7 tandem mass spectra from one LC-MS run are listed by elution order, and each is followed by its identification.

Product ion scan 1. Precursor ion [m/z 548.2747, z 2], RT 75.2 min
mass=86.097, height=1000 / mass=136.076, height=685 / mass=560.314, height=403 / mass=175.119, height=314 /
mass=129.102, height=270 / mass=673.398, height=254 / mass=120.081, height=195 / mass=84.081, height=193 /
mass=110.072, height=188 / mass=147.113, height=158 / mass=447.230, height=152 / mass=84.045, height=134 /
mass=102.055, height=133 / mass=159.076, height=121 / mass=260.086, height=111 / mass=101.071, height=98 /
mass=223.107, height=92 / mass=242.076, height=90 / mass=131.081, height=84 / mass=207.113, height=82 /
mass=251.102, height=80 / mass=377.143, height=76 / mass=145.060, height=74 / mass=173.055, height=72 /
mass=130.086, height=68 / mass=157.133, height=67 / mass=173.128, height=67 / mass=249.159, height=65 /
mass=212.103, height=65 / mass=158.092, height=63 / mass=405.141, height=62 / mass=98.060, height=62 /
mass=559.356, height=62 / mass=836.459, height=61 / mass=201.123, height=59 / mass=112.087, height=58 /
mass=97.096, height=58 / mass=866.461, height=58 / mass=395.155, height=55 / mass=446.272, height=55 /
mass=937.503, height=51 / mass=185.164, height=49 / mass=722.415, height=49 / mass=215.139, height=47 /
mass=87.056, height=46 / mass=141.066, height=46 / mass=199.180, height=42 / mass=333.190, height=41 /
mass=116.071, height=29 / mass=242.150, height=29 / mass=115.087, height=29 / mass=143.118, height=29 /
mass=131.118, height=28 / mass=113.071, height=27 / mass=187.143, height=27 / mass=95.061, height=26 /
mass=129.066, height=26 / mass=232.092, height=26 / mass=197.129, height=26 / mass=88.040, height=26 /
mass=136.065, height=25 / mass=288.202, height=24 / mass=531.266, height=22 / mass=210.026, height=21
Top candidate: DGSYLINASR
Confidence: very strong, 99%
Cleavages seen: 7 of 9
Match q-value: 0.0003
Precursor neutral mass: 1094.535 Da
Labelled peaks:
mz,ion
175.119,y1
333.190,y3
447.230,y4
560.314,y5
673.398,y6
836.459,y7
173.055,b2
260.086,b3
158.092,y1-17
242.076,b3-18
405.141,b4-18
88.040,a1
145.060,a2
232.092,a3
131.081,int(AS-28)
141.066,int(AS-18)
159.076,int(AS)
223.107,int(SY-28)
251.102,int(SY)
86.097,immonium L/I
87.056,immonium N
112.087,immonium R-17
136.076,immonium Y

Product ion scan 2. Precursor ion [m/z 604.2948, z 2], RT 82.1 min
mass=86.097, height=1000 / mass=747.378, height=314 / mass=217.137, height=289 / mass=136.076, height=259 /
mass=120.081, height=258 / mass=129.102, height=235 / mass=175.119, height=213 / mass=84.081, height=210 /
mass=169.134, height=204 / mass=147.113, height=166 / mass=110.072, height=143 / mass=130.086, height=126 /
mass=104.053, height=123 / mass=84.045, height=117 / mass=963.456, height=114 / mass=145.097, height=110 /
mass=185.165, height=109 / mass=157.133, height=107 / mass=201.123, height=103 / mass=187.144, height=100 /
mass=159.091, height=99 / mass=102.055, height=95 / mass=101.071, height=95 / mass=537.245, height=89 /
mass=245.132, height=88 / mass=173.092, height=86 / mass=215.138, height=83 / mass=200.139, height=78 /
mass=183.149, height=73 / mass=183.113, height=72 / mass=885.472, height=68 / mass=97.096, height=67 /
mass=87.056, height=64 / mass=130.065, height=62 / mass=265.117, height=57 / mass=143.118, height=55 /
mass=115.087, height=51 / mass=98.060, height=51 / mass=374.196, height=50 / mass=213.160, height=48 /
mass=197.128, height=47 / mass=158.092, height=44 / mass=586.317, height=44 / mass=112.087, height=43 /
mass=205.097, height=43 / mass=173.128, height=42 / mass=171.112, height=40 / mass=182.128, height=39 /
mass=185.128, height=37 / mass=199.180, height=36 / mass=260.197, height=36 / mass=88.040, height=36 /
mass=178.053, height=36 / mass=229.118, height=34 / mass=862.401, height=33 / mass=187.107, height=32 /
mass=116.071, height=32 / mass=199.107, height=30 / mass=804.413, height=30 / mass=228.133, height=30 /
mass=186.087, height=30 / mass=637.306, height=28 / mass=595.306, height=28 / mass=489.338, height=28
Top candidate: IMTDPISGMSR
Confidence: very strong, 99%
Cleavages seen: 5 of 10
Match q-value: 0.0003
Precursor neutral mass: 1206.575 Da
Labelled peaks:
mz,ion
175.119,y1
537.245,y5
747.378,y7
374.196,y7(2+)
862.401,y8
963.456,y9
245.132,b2
158.092,y1-17
217.137,a2
86.097,immonium L/I
88.040,immonium D
104.053,immonium M
112.087,immonium R-17

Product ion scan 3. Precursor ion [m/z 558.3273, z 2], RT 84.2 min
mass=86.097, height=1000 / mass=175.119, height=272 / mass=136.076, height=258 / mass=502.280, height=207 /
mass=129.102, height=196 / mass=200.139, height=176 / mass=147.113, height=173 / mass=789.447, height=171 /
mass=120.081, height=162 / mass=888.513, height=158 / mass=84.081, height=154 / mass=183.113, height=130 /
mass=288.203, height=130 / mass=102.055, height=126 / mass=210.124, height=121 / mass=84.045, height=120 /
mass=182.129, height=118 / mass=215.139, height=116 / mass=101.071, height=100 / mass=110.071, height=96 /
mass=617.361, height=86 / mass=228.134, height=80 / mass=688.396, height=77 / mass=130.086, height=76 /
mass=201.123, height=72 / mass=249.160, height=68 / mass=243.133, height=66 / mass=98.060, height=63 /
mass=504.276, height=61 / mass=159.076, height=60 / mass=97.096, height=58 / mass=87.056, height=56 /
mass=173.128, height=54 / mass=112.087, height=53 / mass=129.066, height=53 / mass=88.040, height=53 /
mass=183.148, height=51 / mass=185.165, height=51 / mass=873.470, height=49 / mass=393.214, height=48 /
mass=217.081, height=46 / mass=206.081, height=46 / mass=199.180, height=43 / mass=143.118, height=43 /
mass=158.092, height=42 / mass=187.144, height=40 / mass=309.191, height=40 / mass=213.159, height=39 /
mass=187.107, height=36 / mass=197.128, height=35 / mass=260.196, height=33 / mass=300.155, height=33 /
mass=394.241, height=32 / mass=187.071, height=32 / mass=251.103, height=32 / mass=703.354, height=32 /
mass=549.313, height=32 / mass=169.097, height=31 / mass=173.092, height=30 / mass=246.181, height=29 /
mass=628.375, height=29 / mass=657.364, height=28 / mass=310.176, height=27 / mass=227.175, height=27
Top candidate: QVVTALSELR
Confidence: very strong, 99%
Cleavages seen: 7 of 9
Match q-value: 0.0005
Precursor neutral mass: 1114.640 Da
Labelled peaks:
mz,ion
175.119,y1
288.203,y2
504.276,y4
617.361,y5
688.396,y6
789.447,y7
888.513,y8
228.134,b2
158.092,y1-17
210.124,b2-18
309.191,b3-18
310.176,b3-17
101.071,a1
200.139,a2
549.313,parent-18(2+)
173.092,int(TA)
173.128,int(VT-28)
183.113,int(VT-18)
201.123,int(VT)
215.139,int(EL-28)
217.081,int(SE)
243.133,int(EL)
84.045,immonium E-18
86.097,immonium L/I
102.055,immonium E
112.087,immonium R-17

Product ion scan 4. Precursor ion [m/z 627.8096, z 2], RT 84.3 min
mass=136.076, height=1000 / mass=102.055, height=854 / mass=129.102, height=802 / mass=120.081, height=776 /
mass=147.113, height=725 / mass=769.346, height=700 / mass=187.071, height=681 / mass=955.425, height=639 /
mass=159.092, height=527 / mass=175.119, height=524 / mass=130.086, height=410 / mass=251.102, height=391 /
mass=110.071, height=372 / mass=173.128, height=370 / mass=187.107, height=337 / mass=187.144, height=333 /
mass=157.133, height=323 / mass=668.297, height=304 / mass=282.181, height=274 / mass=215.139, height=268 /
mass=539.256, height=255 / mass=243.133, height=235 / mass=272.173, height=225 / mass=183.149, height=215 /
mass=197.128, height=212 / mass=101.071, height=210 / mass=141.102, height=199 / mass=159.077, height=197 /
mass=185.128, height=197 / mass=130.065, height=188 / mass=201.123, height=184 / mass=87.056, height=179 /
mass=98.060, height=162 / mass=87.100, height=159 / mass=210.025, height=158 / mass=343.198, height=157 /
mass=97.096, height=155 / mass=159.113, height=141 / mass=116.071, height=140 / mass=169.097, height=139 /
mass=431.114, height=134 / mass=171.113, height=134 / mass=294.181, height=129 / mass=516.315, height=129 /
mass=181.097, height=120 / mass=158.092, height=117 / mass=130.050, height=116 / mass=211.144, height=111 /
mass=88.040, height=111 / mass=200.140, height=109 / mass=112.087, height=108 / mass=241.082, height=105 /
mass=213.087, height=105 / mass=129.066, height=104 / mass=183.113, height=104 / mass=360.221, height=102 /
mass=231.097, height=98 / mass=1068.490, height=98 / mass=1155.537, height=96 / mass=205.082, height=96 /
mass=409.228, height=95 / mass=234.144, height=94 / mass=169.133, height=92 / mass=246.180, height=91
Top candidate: VSIWTESYGGR
Confidence: very strong, 99%
Cleavages seen: 7 of 10
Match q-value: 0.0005
Precursor neutral mass: 1253.605 Da
Labelled peaks:
mz,ion
175.119,y1
539.256,y5
668.297,y6
769.346,y7
955.425,y8
1155.537,y10
187.107,b2
158.092,y1-17
169.097,b2-18
282.181,b3-18
159.113,a2
102.055,immonium E
112.087,immonium R-17
136.076,immonium Y
159.092,immonium W

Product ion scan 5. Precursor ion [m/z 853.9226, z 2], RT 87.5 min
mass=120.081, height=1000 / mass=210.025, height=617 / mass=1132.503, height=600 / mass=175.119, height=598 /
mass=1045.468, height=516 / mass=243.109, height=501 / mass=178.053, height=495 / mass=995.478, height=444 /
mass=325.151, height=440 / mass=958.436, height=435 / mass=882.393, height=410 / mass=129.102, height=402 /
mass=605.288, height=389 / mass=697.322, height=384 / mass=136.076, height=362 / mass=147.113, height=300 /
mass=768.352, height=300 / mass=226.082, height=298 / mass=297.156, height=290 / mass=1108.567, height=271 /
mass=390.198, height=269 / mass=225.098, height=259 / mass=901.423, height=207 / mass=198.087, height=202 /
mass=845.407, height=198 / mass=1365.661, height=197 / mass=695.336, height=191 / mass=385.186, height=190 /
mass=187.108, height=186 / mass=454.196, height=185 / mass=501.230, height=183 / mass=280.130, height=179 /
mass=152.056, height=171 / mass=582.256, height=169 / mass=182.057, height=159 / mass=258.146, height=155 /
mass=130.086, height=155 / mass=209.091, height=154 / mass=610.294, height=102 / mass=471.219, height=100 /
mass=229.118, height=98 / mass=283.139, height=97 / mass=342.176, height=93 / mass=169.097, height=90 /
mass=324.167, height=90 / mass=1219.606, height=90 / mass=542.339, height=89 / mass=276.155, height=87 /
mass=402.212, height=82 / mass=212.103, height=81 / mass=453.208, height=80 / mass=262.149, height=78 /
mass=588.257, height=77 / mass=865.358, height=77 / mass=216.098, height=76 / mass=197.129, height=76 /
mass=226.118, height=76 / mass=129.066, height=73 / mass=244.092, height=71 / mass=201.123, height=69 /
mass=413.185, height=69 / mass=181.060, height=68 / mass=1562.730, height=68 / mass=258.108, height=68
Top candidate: QNVEQLLNYSQNEK
Confidence: very strong, 99%
Cleavages seen: 11 of 13
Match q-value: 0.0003
Precursor neutral mass: 1705.831 Da
Labelled peaks:
mz,ion
147.113,y1
276.155,y2
390.198,y3
605.288,y5
768.352,y6
882.393,y7
995.478,y8
1108.567,y9
1365.661,y11
243.109,b2
342.176,b3
471.219,b4
129.102,y1-18
130.086,y1-17
258.146,y2-18
501.230,y4-17
588.257,y5-17
225.098,b2-18
226.082,b2-17
324.167,b3-18
325.151,b3-17
453.208,b4-18
454.196,b4-17
582.256,b5-17
695.336,b6-17
845.407,parent-17(2+)
198.087,int(SQ-18)
201.123,int(VE-28)
216.098,int(SQ)
229.118,int(VE)
244.092,int(NE)
258.108,int(EQ)
136.076,immonium Y

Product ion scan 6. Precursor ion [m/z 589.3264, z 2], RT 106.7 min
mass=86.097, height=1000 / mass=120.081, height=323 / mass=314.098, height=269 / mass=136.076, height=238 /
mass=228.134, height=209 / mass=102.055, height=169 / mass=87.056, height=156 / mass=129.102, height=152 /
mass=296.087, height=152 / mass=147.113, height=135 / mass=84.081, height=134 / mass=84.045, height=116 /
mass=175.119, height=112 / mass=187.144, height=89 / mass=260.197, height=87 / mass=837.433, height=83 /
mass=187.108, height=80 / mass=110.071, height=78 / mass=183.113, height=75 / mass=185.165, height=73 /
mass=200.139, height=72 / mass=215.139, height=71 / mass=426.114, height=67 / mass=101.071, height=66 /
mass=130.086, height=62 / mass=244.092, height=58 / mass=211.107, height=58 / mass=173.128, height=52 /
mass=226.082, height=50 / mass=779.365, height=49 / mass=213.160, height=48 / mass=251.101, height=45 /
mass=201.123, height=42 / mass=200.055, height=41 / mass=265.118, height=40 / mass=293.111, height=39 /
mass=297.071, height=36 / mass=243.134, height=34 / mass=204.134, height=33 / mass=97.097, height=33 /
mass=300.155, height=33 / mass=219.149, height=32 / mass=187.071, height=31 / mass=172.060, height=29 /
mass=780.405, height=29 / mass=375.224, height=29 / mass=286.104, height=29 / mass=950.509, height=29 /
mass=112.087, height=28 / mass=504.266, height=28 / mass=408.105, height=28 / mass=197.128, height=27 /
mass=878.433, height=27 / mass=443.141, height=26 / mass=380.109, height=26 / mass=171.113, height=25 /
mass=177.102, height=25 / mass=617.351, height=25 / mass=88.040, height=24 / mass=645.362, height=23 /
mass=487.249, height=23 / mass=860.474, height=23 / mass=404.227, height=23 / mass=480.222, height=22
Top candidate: LNIGYIEDLK
Confidence: very strong, 99%
Cleavages seen: 7 of 9
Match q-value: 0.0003
Precursor neutral mass: 1176.638 Da
Labelled peaks:
mz,ion
147.113,y1
260.197,y2
375.224,y3
504.266,y4
617.351,y5
837.433,y7
228.134,b2
129.102,y1-18
130.086,y1-17
211.107,b2-17
200.139,a2
84.045,immonium E-18
84.081,immonium K-17
86.097,immonium L/I
87.056,immonium N
88.040,immonium D
102.055,immonium E
136.076,immonium Y

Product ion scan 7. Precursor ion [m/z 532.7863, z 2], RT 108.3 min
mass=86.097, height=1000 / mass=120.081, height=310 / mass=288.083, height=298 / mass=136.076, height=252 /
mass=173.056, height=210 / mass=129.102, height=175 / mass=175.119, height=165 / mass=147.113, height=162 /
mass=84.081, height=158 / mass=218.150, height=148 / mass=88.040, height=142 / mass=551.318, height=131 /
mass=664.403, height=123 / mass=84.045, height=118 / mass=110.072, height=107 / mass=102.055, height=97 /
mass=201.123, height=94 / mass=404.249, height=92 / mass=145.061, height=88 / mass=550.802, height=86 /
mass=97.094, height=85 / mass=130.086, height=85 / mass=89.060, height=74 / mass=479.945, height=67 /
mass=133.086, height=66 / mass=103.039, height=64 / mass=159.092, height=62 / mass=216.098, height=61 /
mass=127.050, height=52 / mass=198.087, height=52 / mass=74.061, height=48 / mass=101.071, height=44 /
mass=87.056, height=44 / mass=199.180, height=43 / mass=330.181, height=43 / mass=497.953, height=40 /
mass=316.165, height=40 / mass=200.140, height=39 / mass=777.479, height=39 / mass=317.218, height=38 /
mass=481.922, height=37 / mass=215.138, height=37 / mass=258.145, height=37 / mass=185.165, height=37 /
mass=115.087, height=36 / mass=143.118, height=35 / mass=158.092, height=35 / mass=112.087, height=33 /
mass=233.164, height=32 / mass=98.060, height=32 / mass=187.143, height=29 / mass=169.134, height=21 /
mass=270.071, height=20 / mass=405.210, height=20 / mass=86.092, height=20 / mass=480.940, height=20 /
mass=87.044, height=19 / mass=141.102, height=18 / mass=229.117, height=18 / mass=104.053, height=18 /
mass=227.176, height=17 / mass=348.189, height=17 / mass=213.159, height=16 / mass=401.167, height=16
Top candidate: DGDLLFSVAK
Confidence: very strong, 99%
Cleavages seen: 8 of 9
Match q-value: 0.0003
Precursor neutral mass: 1063.558 Da
Labelled peaks:
mz,ion
147.113,y1
218.150,y2
317.218,y3
404.249,y4
551.318,y5
664.403,y6
173.056,b2
288.083,b3
401.167,b4
129.102,y1-18
130.086,y1-17
200.140,y2-18
201.123,y2-17
270.071,b3-18
88.040,a1
145.061,a2
199.180,int(LL-28)
227.176,int(LL)
229.117,int(DL)
258.145,int(SVA)
330.181,int(LFS-18)
348.189,int(LFS)
405.210,int(FSVA)
84.081,immonium K-17
86.097,immonium L/I
120.081,immonium F

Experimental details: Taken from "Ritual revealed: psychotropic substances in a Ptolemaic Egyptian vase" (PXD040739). Proteomic analysis of residues from an archaeological Ptolemaic Egyptian vase, to identify the ingredients of a ritual drink, alongside ancient DNA, metabolomics and synchrotron analyses. A single pulverized vase sample was processed by two preparations: direct peptide extraction and SDS protein digestion. Recorded for this sample: material: archaeological vase residue (pulverized pottery); extract: SDS digest with trypsin (S-Trap). Digestion enzyme: trypsin. Instrument: Q Exactive Plus, HCD.